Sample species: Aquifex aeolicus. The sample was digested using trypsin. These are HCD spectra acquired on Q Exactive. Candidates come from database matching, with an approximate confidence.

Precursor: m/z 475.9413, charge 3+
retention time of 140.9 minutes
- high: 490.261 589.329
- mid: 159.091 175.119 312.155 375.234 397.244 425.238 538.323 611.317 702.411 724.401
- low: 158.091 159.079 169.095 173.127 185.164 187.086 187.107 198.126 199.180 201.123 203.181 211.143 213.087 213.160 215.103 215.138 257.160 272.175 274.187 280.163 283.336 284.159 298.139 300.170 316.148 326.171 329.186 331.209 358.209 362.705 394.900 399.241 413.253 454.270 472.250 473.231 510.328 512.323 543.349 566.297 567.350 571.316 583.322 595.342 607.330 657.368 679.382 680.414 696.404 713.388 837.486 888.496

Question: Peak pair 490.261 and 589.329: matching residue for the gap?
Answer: Taking the difference yields 99.068, in agreement with valine (V), residue mass 99.068.

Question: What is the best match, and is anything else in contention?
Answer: LPDVIWIVDTVR, 99%

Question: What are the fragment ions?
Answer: {"589.329": "y5", "490.261": "y4", "375.234": "y3", "425.238": "b4", "159.091": "imm(W)", "312.155": "internal-PDV", "724.401": "b6", "538.323": "b5", "611.317": "internal-PDVIW", "175.119": "y1", "397.244": "a4", "702.411": "y6", "696.404": "a6", "213.087": "internal-PD", "510.328": "a5", "300.170": "internal-IW", "326.171": "b3", "472.250": "y4-H2O", "888.496": "y7", "837.486": "b7", "272.175": "internal-IW-CO", "274.187": "y2", "215.103": "internal-DV", "413.253": "internal-IWI", "473.231": "y4-NH3", "257.160": "y2-NH3", "571.316": "y5-H2O", "185.164": "internal-VI-CO", "187.107": "internal-DV-CO", "173.127": "internal-TV-CO", "158.091": "y1-NH3", "201.123": "internal-TV", "399.241": "internal-VIW", "358.209": "y3-NH3", "298.139": "internal-VDT-H2O", "211.143": "b2", "316.148": "internal-VDT", "512.323": "internal-VIWI", "213.160": "internal-VI"}